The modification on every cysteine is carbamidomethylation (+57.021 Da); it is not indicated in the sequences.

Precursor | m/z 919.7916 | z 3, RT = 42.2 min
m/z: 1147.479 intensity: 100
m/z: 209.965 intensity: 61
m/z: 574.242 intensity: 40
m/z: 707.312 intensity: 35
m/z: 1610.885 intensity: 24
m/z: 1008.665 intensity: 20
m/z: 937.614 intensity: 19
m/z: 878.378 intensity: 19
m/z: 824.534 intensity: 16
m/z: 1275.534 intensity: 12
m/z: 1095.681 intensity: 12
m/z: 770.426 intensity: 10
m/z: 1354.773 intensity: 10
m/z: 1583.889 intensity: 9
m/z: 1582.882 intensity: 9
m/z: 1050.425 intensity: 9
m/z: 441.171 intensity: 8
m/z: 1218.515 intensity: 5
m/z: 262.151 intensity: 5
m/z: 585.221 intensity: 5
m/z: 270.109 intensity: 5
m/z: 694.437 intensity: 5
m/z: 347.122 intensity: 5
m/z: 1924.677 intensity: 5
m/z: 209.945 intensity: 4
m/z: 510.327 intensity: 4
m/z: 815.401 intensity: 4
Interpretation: IGLRGITLLASSGDQGAPGDGNPSCTSR
P(correct): 90%
Alternatives: none
Mass error: +0.7 ppm; Bonds covered: 11 of 27; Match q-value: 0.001; Protein match: Peptidase S53 domain-containing protein (DDB_G0290333, Q54G77); Position in protein: 349-376; Neutral mass: 2756.353 Da
Interpreted peaks: 262.151 [y2], 270.109 [PGD internal], 441.171 [PGDGN internal], 574.242 [y11²⁺], 707.312 [y6], 770.426 [b16²⁺], 824.534 [b8], 878.378 [y8], 937.614 [b9], 1050.425 [y10], 1095.681 [b11], 1147.479 [y11], 1218.515 [y12], 1275.534 [y13], 1354.773 [b14], 1582.882 [a17], 1583.889 [a17 iso1], 1610.885 [b17]

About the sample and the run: Sample from Dictyostelium discoideum. Sample details: material: culture supernatant (secretome); treatment: starvation; time: 6 h; medium: phosphate buffer-sorbitol with 100 µM CaCl2. Proteolysis was carried out with trypsin. Spectrometer: Q Exactive.